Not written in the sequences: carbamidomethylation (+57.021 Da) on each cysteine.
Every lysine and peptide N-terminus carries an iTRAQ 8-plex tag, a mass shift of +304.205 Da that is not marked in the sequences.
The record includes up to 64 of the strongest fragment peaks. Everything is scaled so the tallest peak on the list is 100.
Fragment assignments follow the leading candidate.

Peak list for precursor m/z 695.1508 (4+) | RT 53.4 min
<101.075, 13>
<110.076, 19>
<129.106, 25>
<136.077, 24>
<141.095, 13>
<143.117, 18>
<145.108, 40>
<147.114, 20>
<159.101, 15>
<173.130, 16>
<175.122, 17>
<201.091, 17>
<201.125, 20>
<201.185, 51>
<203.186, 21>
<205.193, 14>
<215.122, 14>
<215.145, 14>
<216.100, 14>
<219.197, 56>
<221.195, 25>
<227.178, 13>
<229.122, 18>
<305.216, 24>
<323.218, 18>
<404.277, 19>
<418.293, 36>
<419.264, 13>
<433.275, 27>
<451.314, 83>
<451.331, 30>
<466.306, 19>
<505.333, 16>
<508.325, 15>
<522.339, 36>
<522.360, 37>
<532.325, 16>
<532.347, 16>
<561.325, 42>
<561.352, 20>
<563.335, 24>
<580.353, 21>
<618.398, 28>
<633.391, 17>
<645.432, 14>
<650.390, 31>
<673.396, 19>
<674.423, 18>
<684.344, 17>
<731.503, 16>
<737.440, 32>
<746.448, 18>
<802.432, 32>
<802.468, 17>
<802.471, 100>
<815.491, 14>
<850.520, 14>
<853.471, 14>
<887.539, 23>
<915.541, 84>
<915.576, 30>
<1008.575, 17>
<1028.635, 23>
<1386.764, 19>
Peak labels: 433.275 [b1] | 451.314 [y1] | 505.333 [y2-NH3] | 522.360 [y2] | 561.325 [b2] | 633.391 [y3-NH3] | 674.423 [b3] | 737.440 [y4] | 802.471 [b5] | 850.520 [y5] | 915.541 [b6] | 1008.575 [y17-NH3^2+] | 1028.635 [b7]
Best candidate: QQLAGLIAELQGSLSNLSQAK
P(correct): 0.99
PTMs: only the fixed ones
Chemical formula: C107[13C]14H209N33[15N]2O38
Precursor mass error: -6.0 ppm
Backbone bonds with an ion: 10 of 20
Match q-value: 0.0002
From protein: Nuclear mitotic apparatus protein 1 N-terminal hook domain-containing protein (NUMA1, A0ABI8A9V2)
Stretches of unproven order: A4-G5, A8-N16, S18-Q19

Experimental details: Taxon: Felis catus. The sample: time: 7 days post-infection. The digesting enzyme was trypsin. The spectra were recorded on TripleTOF 5600.